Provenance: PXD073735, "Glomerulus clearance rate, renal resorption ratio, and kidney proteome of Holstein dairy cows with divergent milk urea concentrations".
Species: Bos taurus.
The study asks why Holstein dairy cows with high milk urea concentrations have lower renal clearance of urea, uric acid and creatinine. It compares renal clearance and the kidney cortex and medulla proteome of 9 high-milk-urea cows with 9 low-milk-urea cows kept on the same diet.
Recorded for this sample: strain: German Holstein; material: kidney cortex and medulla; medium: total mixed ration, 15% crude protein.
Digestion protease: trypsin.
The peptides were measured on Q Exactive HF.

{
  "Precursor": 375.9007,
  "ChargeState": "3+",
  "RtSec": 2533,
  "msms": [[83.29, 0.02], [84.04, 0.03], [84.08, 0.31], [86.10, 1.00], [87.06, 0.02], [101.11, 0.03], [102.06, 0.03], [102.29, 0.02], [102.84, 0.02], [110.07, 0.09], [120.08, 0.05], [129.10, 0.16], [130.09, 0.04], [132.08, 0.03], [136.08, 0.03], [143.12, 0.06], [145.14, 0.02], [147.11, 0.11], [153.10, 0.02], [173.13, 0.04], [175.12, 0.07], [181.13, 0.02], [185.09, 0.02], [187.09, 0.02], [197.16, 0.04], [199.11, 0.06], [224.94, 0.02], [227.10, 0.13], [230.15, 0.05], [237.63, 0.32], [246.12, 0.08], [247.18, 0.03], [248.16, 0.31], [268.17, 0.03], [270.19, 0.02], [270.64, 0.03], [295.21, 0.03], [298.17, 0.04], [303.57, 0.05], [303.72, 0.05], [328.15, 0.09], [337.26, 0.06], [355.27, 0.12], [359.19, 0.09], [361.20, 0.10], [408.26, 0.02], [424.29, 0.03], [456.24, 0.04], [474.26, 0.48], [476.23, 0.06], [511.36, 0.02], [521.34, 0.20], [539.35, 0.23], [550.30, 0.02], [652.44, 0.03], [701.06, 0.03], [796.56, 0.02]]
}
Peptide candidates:
1. KLLPSLPETK (confidence 99%)
Mods: none | Elemental formula: C52H92N12O15 | Backbone bonds with an ion: 5 of 9 | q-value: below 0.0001
Ion assignments: 147.11 y1 | 248.16 y2 | 474.26 y4 | 237.63 y4^2 | 355.27 b3 | 539.35 b5 | 652.44 b6 | 129.10 y1-18 | 130.09 y1-17 | 230.15 y2-18 | 359.19 y3-18 | 456.24 y4-18 | 337.26 b3-18 | 521.34 b5-18 | 101.11 a1 | 511.36 a5 | 185.09 int PS | 199.11 int PE-28 | 227.10 int PE | 298.17 int LPS | 328.15 int PET | 84.04 immonium E-18 | 84.08 immonium K-17 | 86.10 immonium L/I | 102.06 immonium E